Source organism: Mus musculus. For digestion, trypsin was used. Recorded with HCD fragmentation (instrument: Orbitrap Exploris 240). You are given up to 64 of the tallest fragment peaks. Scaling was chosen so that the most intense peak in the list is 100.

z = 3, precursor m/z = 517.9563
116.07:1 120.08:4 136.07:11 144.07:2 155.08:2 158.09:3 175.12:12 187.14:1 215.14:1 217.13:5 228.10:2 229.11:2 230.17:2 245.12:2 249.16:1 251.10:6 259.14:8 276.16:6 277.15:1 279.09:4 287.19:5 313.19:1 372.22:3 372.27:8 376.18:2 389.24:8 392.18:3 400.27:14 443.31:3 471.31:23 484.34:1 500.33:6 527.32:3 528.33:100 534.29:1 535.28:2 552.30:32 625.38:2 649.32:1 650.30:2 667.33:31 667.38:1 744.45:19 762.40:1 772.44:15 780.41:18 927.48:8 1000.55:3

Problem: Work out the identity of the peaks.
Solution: 175.12 (y1 +R), 276.16 (y2 +T), 389.24 (y3 +L), 552.30 (y4 +Y), 667.33 (y5 +D), 780.41 (y6 +L), 927.48 (y7 +F), 287.19 (b1 +(tmt)-G), 400.27 (b2 +L), 471.31 (b3 +A), 528.33 (b4 +G), 625.38 (b5 +P), 772.44 (b6 +F), 1000.55 (b8 +LD), 158.09 (y1-NH3), 259.14 (y2-NH3), 372.22 (y3-NH3), 534.29 (y4-H2O), 535.28 (y4-NH3), 649.32 (y5-H2O), 650.30 (y5-NH3), 762.40 (y6-H2O), 372.27 (a2), 443.31 (a3), 500.33 (a4), 744.45 (a6), 155.08 (GP internal), 187.14 (LT-CO internal), 215.14 (LT internal), 217.13 (PF-CO internal), 229.11 (LD internal), 245.12 (PF internal), 249.16 (YL-CO internal), 251.10 (DY-CO internal), 277.15 (YL internal), 279.09 (DY internal), 376.18 (FLD internal), 392.18 (LDY internal), 120.08 (F immonium), 136.07 (Y immonium), 230.17 (intact tag)

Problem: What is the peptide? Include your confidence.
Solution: (tmt)-GLAGPFLDYLTR
Posterior probability: 99%
Competing matches: none

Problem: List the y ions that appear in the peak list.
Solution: y1, y2, y3, y4, y5, y6 and y7.

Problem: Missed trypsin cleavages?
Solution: The peptide contains none.